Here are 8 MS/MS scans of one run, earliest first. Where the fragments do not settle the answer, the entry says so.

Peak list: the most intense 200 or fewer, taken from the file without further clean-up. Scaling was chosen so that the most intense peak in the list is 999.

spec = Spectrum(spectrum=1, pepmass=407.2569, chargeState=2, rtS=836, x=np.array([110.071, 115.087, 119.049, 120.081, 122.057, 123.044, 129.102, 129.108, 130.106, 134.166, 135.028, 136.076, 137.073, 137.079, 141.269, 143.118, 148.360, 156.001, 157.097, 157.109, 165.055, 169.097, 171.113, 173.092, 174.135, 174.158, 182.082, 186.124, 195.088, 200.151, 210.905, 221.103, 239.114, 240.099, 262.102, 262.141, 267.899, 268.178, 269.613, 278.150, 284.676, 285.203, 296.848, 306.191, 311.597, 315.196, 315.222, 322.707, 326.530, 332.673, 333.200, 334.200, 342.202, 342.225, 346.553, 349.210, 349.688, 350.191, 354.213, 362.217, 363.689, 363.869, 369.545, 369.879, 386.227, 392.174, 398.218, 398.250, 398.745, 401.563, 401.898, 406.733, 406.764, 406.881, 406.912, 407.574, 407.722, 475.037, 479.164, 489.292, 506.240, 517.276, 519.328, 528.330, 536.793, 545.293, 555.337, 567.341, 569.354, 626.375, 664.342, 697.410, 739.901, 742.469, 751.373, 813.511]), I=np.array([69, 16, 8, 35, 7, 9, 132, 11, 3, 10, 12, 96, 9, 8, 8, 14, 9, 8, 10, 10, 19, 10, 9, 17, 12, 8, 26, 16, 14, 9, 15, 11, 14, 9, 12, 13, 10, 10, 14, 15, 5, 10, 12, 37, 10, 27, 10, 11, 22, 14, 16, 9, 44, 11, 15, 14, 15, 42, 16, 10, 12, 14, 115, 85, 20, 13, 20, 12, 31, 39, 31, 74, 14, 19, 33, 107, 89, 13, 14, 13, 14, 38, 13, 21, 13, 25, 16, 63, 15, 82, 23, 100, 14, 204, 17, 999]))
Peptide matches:
1. RKGGGLAGV-[-0.9840]: 0.85
2. none of these: 0.15
Mods: amidation on the C-terminus | Theoretical neutral mass: 812.4981 Da | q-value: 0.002 | Species: Homo sapiens | Order not fixed by the main ion series: R1-K2, G4-L6, A7-G8
Peaks accounted for:
| m/z | ion |
|---|---|
| 813.511 | parent |
| 697.410 | b8 |
| 398.745 | parent-NH3 2+ |
| 569.354 | b6 |
| 349.210 | b8 2+ |
| 398.250 | parent-H2O 2+ |
| 342.225 | b3 |
| 285.203 | b2 |
| 268.178 | b2-NH3 |

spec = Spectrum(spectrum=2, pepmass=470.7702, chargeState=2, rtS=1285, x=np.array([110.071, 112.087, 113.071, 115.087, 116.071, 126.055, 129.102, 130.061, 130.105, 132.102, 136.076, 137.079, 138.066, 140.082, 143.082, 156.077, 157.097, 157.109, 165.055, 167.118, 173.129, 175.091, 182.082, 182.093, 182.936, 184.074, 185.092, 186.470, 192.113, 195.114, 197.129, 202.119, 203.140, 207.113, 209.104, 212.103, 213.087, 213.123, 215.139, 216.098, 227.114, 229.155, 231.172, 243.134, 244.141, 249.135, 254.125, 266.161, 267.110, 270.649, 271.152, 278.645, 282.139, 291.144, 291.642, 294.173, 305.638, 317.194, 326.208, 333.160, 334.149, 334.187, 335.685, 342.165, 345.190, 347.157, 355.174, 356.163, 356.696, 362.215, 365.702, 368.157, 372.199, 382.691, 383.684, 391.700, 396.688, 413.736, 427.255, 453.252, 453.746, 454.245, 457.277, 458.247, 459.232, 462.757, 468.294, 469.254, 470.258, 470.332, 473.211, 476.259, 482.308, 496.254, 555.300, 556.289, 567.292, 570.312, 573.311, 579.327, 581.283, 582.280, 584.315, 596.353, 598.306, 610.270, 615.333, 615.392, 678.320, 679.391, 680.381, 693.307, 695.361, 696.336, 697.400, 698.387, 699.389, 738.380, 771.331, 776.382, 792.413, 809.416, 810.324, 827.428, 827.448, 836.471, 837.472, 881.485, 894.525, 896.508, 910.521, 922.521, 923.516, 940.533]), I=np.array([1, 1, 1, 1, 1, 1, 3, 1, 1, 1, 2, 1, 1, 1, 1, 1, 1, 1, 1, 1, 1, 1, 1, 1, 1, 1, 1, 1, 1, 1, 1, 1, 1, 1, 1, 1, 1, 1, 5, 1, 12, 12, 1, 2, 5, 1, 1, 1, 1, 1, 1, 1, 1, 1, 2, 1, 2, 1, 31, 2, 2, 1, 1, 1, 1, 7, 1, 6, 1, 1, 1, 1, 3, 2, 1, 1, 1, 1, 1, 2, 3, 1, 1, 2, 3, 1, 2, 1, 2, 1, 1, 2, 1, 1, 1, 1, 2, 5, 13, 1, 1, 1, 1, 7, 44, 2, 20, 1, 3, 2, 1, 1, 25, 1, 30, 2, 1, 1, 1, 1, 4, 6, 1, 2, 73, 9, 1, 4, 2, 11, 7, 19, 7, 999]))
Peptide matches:
1. SRSRQPPL: 0.80
2. SRTNRPPL: 0.05
Peaks accounted for under the best match:
| m/z | ion |
|---|---|
| 940.533 | parent |
| 598.306 | b5-NH3 |
| 326.208 | y3 |
| 697.400 | y6 |
| 695.361 | b6-NH3 |
| 615.333 | b5 |
| 229.155 | y2 |
| 227.114 | b2-NH3 |
| 836.471 | y7-NH3 |
| 244.141 | b2 |
| 792.413 | b7-NH3 |
| 679.391 | y6-H2O |
| 427.255 | y7 2+ |
| 356.696 | b6 2+ |
| 680.381 | y6-NH3 |
| 112.087 | imm. R-NH3 |
| 132.102 | y1 |
| 837.472 | y7-NH3 iso1 |

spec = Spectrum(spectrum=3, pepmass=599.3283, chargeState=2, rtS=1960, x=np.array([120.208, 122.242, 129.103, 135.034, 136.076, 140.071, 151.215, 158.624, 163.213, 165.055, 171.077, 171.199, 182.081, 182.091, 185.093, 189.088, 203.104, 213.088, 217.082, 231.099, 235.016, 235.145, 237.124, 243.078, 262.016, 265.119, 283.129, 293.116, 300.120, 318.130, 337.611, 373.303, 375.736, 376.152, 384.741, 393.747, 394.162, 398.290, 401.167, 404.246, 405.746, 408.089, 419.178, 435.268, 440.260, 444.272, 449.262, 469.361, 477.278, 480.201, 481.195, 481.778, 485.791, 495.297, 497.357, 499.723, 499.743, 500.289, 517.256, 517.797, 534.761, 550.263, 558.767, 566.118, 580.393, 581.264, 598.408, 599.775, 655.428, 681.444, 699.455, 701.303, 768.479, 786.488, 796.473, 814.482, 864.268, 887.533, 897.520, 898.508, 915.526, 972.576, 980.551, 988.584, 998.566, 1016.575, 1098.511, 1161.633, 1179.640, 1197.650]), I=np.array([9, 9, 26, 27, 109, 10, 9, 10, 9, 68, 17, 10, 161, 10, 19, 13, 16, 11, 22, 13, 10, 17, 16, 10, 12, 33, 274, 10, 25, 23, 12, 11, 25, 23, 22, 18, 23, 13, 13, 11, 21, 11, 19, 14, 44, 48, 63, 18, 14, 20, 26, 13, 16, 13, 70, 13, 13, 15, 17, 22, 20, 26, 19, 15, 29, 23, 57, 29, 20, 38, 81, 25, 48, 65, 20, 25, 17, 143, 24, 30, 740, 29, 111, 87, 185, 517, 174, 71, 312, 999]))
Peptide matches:
1. RKLVTTSETY: 0.99
Mods: none | Theoretical neutral mass: 1196.6401 Da | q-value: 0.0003 | Species: Homo sapiens | Order not fixed by the main ion series: R1-L3
Peaks accounted for:
| m/z | ion |
|---|---|
| 1197.650 | parent |
| 915.526 | b8 |
| 1016.575 | b9 |
| 283.129 | y2 |
| 998.566 | b9-H2O |
| 182.081 | y1 |
| 887.533 | a8 |
| 136.076 | imm. Y |
| 988.584 | a9 |
| 699.455 | b6 |
| 497.357 | b4 |
| 786.488 | b7 |
| 449.262 | b8-H2O 2+ |
| 768.479 | b7-H2O |
| 681.444 | b6-H2O |
| 265.119 | y2-H2O |
| 898.508 | b8-NH3 |
| 580.393 | b5-H2O |
| 481.195 | y4-H2O |
| 701.303 | y6 |
| 300.120 | int(TSE-H2O) |
| 897.520 | b8-H2O |
| 394.162 | y3-H2O |
| 318.130 | int(TSE) |
| 217.082 | int(SE) |
| 384.741 | b7-H2O 2+ |
| 419.178 | int(TTSE) |
| 185.093 | int(TT-H2O) |
| 469.361 | a4 |
| 393.747 | b7 2+ |
| 171.077 | int(TS-H2O) |
| 203.104 | int(TT) |
| 231.099 | int(ET) |
| 189.088 | int(TS) |
| 398.290 | b3 |
| 213.088 | int(ET-H2O) |

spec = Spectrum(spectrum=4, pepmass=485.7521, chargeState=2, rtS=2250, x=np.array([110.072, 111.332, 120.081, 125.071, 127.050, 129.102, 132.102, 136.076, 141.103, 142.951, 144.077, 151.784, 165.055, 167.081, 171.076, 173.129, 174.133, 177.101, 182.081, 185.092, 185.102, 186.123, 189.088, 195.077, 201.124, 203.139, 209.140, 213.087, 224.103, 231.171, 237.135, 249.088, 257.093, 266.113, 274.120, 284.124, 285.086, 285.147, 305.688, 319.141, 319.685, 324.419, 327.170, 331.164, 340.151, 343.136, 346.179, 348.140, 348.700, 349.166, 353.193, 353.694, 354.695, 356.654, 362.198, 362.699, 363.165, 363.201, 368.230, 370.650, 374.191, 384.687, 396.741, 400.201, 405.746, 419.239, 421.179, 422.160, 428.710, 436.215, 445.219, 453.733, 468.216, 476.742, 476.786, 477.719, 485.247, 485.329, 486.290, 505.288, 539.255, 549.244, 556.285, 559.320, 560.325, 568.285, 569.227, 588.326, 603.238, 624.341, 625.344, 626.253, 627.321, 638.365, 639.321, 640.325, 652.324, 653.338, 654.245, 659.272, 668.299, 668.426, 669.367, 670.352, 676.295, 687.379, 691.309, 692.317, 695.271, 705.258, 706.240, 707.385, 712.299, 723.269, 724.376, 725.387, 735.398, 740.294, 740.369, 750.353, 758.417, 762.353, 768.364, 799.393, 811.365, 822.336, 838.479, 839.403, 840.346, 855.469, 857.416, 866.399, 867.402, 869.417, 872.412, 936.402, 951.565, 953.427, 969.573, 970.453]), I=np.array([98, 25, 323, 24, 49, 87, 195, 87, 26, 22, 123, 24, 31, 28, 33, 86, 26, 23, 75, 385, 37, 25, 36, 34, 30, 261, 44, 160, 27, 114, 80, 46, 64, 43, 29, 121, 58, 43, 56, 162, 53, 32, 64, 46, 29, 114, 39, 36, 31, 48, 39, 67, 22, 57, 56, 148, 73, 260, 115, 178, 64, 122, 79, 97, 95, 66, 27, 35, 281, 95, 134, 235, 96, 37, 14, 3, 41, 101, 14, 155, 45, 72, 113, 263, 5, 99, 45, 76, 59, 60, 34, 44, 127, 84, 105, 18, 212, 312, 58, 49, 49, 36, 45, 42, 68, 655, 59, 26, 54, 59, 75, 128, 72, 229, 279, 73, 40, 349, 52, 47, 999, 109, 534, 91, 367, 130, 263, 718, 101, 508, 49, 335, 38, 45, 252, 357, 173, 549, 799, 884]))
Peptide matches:
1. DPAQRAEAL: 0.99
Mods: none | Theoretical neutral mass: 969.4880 Da | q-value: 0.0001 | Species: Homo sapiens | Order not fixed by the main ion series: none
Peaks accounted for:
| m/z | ion |
|---|---|
| 758.417 | y7 |
| 839.403 | b8 |
| 687.379 | y6 |
| 768.364 | b7 |
| 855.469 | y8 |
| 185.092 | a2 |
| 653.338 | int(PAQRAE) |
| 559.320 | y5 |
| 203.139 | y2 |
| 132.102 | y1 |
| 213.087 | b2 |
| 384.687 | b7 2+ |
| 284.124 | b3 |
| 639.321 | b6 |
| 568.285 | b5 |
| 740.369 | a7 |
| 750.353 | b7-H2O |
| 669.367 | y6-H2O |
| 266.113 | b3-H2O |
| 670.352 | y6-NH3 |
| 485.247 | int(QRAE) |
| 476.742 | parent-H2O 2+ |
| 195.077 | b2-H2O |
| 640.325 | b6 iso1 |
| 560.325 | y5 iso1 |
Likely also present: NGFM[+15.9949]HHVL [z=2] - y2 231.171, b3 319.141, y3 368.230, y4 505.288, b5 603.238, y5 652.324, b6 740.294, y6 799.393

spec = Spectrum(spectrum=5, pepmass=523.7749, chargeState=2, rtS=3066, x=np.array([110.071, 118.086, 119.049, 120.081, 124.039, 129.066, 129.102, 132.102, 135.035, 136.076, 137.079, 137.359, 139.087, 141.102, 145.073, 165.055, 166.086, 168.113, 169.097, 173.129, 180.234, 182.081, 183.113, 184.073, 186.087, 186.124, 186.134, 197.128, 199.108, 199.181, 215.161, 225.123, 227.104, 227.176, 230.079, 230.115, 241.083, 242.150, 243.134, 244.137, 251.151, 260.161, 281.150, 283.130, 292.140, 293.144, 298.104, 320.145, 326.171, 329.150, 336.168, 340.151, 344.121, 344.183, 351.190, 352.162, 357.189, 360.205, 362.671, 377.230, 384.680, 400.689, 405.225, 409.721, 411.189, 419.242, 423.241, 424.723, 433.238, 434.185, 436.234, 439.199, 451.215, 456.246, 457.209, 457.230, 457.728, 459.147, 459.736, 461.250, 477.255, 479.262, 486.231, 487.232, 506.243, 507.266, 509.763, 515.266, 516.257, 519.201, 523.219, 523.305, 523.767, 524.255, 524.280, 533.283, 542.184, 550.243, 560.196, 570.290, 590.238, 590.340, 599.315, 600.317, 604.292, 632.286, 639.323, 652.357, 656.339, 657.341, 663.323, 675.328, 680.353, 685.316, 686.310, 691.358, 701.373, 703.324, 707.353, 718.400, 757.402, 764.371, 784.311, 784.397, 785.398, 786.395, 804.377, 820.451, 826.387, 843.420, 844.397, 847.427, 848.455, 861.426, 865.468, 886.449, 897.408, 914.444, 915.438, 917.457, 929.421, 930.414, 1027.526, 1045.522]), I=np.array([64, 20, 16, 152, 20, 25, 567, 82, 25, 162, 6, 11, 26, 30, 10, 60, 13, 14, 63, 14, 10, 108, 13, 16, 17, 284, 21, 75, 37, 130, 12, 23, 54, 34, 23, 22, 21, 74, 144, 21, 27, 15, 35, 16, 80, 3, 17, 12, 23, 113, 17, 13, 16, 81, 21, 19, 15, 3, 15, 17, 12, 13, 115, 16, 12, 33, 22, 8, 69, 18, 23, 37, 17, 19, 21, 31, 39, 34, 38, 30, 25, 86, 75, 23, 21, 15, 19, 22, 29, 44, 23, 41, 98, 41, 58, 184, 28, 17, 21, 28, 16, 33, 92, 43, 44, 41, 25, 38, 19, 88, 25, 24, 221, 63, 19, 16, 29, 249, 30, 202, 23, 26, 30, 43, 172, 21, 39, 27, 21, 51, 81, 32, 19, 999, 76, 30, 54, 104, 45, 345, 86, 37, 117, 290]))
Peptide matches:
1. GKPGHLQFY: 0.99
Mods: none | Theoretical neutral mass: 1045.5345 Da | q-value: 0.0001 | Species: Homo sapiens | Order not fixed by the main ion series: G1-K2
Peaks accounted for:
| m/z | ion |
|---|---|
| 861.426 | y7 |
| 186.124 | b2 |
| 680.353 | int(PGHLQF) |
| 718.400 | b7 |
| 533.283 | int(PGHLQ) |
| 136.076 | imm. Y |
| 120.081 | imm. F |
| 405.225 | int(PGHL) |
| 329.150 | y2 |
| 182.081 | y1 |
| 844.397 | y7-NH3 |
| 292.140 | int(PGH) |
| 865.468 | b8 |
| 433.238 | b8 2+ |
| 110.071 | imm. H |
| 169.097 | b2-NH3 |
| 439.199 | y3-H2O |
| 590.340 | b6 |
| 707.353 | y5 |
| 701.373 | b7-NH3 |
| 570.290 | y4 |
| 764.371 | y6 |
| 477.255 | b5 |
| 515.266 | parent-NH3 2+ |
| 457.209 | y3 |
| 351.190 | b7-NH3 2+ |
| 168.113 | b2-H2O |
| 424.723 | b8-NH3 2+ |
| 137.079 | imm. Y iso1 |
| 293.144 | int(PGH) iso1 |

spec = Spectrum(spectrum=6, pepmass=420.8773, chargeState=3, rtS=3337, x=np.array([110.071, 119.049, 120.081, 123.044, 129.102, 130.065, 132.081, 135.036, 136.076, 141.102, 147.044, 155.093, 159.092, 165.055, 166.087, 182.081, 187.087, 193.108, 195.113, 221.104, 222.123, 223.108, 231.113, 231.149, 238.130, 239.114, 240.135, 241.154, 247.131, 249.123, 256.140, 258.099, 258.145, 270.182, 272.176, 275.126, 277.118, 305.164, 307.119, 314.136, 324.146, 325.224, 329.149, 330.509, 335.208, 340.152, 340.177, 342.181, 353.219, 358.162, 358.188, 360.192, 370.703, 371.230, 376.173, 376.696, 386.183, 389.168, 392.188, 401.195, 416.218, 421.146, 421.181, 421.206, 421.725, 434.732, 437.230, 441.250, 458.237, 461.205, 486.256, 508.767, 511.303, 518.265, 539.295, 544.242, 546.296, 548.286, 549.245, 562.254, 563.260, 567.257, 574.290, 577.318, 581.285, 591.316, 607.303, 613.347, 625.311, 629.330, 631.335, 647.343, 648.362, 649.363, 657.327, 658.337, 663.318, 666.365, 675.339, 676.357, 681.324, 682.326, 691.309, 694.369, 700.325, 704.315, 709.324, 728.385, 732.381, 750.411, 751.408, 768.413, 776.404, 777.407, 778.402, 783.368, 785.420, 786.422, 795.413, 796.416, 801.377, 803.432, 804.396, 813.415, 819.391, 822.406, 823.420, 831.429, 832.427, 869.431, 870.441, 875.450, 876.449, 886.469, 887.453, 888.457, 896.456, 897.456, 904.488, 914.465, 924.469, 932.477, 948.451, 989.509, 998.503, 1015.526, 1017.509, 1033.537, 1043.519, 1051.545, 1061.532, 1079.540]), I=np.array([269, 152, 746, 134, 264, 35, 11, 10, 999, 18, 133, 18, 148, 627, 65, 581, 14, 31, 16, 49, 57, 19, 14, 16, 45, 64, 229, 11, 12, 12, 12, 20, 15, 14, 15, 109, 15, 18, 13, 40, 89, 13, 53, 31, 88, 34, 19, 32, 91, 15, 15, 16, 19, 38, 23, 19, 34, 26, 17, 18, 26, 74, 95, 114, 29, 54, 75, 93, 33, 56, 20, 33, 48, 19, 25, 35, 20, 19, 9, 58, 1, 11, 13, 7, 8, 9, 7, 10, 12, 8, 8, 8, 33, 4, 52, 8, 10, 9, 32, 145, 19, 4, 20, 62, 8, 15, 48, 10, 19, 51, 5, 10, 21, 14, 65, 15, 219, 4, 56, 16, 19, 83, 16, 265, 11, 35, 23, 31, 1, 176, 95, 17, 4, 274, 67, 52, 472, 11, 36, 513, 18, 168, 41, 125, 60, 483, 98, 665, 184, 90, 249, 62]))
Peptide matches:
1. EKIWHHTFY: 0.99
Mods: none | Theoretical neutral mass: 1259.6087 Da | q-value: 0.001 | Order not fixed by the main ion series: E1-K2
Peaks accounted for:
| m/z | ion |
|---|---|
| 136.076 | imm. Y |
| 120.081 | imm. F |
| 182.081 | y1 |
| 914.465 | b7-H2O |
| 110.071 | imm. H |
| 813.415 | b6-H2O |
| 1061.532 | b8-H2O |
| 240.135 | b2-H2O |
| 932.477 | b7 |
| 159.092 | imm. W |
| 676.357 | b5-H2O |
| 275.126 | y4-H2O 2+ |
| 353.219 | b3-H2O |
| 1051.545 | a8 |
| 324.146 | int(WH) |
| 803.432 | a6 |
| 437.230 | int(IWH) |
| 239.114 | int(HT) |
| 694.369 | b5 |
| 1079.540 | b8 |
| 562.254 | int(WHHT) |
| 461.205 | int(WHH) |
| 329.149 | y2 |
| 221.104 | int(HT-H2O) |
| 371.230 | b3 |
| 386.183 | int(HTF) |
| 831.429 | b6 |
| 416.218 | b6 2+ |
| 539.295 | b4-H2O |
| 376.173 | int(HHT) |
| 358.162 | int(HHT-H2O) |
| 258.145 | b2 |
| 704.315 | y5 |
| 231.113 | int(TF-H2O) |
| 574.290 | int(IWHH) |
| 249.123 | int(TF) |
| 567.257 | y4 |
| 549.245 | y4-H2O |
| 832.427 | b6 iso1 |
| 563.260 | int(WHHT) iso1 |

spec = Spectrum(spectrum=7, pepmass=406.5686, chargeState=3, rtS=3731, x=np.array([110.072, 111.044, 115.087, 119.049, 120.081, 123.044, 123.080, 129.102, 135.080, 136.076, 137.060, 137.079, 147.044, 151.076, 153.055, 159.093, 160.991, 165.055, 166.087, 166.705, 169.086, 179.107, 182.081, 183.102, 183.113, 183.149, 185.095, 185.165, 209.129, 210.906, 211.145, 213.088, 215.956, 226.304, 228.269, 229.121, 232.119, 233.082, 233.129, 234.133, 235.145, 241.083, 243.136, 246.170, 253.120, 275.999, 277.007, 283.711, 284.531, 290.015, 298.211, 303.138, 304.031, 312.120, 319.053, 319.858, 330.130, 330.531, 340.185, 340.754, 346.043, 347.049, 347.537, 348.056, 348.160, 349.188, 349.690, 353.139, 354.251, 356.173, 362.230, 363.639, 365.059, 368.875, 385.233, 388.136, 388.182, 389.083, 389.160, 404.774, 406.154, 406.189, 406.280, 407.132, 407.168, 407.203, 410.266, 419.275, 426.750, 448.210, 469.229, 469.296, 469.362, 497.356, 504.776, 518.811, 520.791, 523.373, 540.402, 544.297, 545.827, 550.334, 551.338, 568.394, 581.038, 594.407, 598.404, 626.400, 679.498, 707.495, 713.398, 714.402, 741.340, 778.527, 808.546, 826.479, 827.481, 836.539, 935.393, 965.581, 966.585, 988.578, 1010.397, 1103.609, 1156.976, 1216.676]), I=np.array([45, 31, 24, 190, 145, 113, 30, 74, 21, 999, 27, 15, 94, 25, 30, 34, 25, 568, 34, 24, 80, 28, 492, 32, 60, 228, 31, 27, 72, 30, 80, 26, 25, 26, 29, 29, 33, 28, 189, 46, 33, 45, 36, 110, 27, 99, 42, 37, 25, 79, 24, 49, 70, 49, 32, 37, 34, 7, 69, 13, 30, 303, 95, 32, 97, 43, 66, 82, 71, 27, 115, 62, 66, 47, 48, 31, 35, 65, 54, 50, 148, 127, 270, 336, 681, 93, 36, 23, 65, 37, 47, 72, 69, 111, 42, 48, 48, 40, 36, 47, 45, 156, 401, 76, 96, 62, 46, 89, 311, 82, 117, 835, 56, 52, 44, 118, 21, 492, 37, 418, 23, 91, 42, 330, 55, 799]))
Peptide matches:
1. RKVLPLEEAY: 0.99
Mods: none | Theoretical neutral mass: 1216.6816 Da | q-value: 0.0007 | Species: Homo sapiens | Order not fixed by the main ion series: R1-L4
Peaks accounted for:
| m/z | ion |
|---|---|
| 136.076 | imm. Y |
| 836.539 | b7 |
| 182.081 | y1 |
| 965.581 | b8 |
| 679.498 | a6 |
| 497.356 | b4 |
| 707.495 | b6 |
| 354.251 | b6 2+ |
| 469.362 | a4 |
| 340.185 | int(PLE) |
| 594.407 | b5 |
| 312.120 | int(EEA-H2O) |
| 518.811 | b9 2+ |
| 469.229 | int(PLEE) |
| 808.546 | a7 |
| 330.130 | int(EEA) |
| 253.120 | y2 |
| 966.585 | b8 iso1 |
| 137.079 | imm. Y iso1 |

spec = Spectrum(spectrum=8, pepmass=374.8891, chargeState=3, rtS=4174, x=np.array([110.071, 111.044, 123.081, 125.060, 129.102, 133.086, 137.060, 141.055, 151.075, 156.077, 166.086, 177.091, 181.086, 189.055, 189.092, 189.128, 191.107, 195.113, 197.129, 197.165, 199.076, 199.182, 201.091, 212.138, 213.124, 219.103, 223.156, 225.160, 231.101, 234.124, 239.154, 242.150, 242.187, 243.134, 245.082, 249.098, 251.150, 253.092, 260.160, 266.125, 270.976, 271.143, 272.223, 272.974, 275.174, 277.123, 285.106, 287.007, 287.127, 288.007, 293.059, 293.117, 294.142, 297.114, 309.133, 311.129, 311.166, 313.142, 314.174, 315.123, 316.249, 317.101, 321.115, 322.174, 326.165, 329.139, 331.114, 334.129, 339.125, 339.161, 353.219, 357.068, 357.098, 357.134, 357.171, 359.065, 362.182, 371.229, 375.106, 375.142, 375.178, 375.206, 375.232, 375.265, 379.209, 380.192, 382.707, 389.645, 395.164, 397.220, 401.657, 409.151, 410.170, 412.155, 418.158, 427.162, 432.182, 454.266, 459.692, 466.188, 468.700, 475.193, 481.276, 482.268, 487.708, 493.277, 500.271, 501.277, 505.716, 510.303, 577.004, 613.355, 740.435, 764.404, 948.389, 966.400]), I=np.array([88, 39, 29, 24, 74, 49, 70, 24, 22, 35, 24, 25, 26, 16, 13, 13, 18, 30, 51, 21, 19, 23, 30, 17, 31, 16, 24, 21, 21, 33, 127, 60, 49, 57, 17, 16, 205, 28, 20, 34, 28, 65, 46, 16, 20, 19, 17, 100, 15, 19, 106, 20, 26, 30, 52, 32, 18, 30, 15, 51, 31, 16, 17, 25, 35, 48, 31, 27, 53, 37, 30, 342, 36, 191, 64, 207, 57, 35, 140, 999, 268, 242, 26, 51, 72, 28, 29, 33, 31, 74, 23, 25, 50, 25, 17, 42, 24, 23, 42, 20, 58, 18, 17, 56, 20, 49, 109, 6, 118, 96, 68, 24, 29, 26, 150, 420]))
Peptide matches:
1. KLEEIIHQI: 0.90
Mods: none | Theoretical neutral mass: 1121.6445 Da | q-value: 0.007 | Species: Homo sapiens | Order not fixed by the main ion series: K1-L2, Q8-I9
Peaks accounted for:
| m/z | ion |
|---|---|
| 500.271 | b4 |
| 510.303 | y4 |
| 110.071 | imm. H |
| 397.220 | y3 |
| 379.209 | y3-H2O |
| 242.150 | y2-H2O |
| 243.134 | y2-NH3 |
| 242.187 | b2 |
| 493.277 | y4-NH3 |
| 371.229 | b3 |
| 353.219 | b3-H2O |
| 380.192 | y3-NH3 |
| 613.355 | b5 |
| 225.160 | b2-NH3 |
| 260.160 | y2 |
| 501.277 | b4 iso1 |

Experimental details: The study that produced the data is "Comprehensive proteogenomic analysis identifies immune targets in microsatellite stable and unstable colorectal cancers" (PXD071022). organism=Homo sapiens. Conditions of this sample: material: primary tumor tissue (colon); clinical group: colorectal adenocarcinoma; extract: HLA class I peptides (W6/32 immunoprecipitation). No enzymatic digestion preceded the measurement of these peptides. Spectra were acquired on Orbitrap Ascend.